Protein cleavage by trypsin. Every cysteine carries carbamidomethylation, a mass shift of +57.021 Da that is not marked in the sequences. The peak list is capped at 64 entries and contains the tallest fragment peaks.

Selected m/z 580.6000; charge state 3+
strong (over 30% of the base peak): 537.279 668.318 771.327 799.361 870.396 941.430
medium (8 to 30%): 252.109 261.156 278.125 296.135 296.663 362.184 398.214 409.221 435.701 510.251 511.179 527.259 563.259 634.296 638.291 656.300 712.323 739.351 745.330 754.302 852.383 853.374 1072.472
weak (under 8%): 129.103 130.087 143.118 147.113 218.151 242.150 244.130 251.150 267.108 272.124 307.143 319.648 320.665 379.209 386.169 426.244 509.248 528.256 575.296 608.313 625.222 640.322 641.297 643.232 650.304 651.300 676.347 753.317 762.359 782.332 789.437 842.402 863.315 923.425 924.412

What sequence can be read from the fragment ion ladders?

The precursor is at m/z 580.6000, its charge is 3+, and its neutral mass is 1738.778 Da.

y series from the C-terminal end, starting value H2O + H+ (19.018):
y1 147.113: +128.095 = K
y2 261.156: +114.043 = N
y3 398.214: +137.058 = H
y4 527.259: +129.045 = E
y5 656.300: +129.041 = E
y6 771.327: +115.027 = D
y8 941.430: +170.103 = possibly A + V, or G + L/I (order not shown)
y9 1072.472: +131.042 = M
Gap between the last y ion and the whole peptide (MH+): 667.31 = a gap that this step does not resolve

b ions: N-terminus first, starting mass one proton (1.007):
b 296.135: +295.128 = a gap that this step does not resolve
b 409.221: +113.086 = L/I
b 537.279: +128.058 = Q
b 668.318: +131.039 = M
b 799.361: +131.043 = M
b 870.396: +71.035 = A

Joining the ladders at b 870.396 and y 771.327: 99.07 = V

These steps get as far as [295.128 Da]LQMMAVDEEHNK, leaving the gaps open. L = Leu or Ile.

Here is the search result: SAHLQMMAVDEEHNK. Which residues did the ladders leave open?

SAH weighs 295.128, for the gap of 295.128.
The peptide's calculated mass is 1738.777 Da.

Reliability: 99%
Matched peaks:
ion	m/z
y_1	147.113
y_2	261.156
y_3	398.214
y_4	527.259
y_5	656.300
y_6	771.327
y_6²⁺	386.169
y_8	941.430
y_9	1072.472
b_3	296.135
b_4	409.221
b_5	537.279
b_6	668.318
b_7	799.361
b_8	870.396
b_8²⁺	435.701
y_1-H2O	129.103
y_1-NH3	130.087
y_2-NH3	244.130
y_4-H2O	509.248
y_5-H2O	638.291
y_5-H2O²⁺	319.648
y_6-H2O	753.317
y_6-NH3	754.302
y_8-H2O	923.425
y_8-NH3	924.412
b_3-H2O	278.125
b_6-H2O	650.304
b_7-NH3	782.332
b_8-H2O	852.383
b_8-NH3	853.374
a_6	640.322
a_8	842.402
int. LQ	242.150
int. HL	251.150
int. HN	252.109
int. EH	267.108
int. HLQ	379.209
int. HLQM	510.251
int. DEEH	511.179